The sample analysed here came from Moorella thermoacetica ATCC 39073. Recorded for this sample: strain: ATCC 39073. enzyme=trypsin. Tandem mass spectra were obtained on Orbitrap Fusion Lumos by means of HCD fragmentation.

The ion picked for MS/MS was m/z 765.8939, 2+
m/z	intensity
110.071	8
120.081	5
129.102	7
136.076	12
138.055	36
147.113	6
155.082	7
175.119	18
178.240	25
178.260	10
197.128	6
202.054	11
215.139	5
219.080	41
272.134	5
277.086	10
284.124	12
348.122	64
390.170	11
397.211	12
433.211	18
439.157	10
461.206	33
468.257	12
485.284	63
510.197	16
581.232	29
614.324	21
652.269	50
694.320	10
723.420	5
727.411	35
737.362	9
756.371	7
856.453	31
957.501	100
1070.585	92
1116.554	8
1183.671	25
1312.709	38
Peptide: AM(+15.99)EIITELEPVNR, 99%
Chemical formula: C65H111N17O23S | Mass error: -1.8 ppm | Cleavages seen: 9 of 12 | Measured neutral mass: 1529.773 Da
Ions assigned: [(155.082, "b_2-CH4SO"), (175.119, "y_1"), (197.128, "int PV"), (215.139, "int IT"), (219.080, "b_2"), (272.134, "y_2-NH3"), (277.086, "int M(+15.99)E"), (284.124, "b_3-CH4SO"), (348.122, "b_3"), (390.170, "int M(+15.99)EI"), (397.211, "b_4-CH4SO"), (433.211, "a_4"), (461.206, "b_4"), (468.257, "y_4-NH3"), (485.284, "y_4"), (614.324, "y_5"), (727.411, "y_6"), (856.453, "y_7"), (957.501, "y_8"), (1070.585, "y_9"), (1183.671, "y_10"), (1312.709, "y_11")]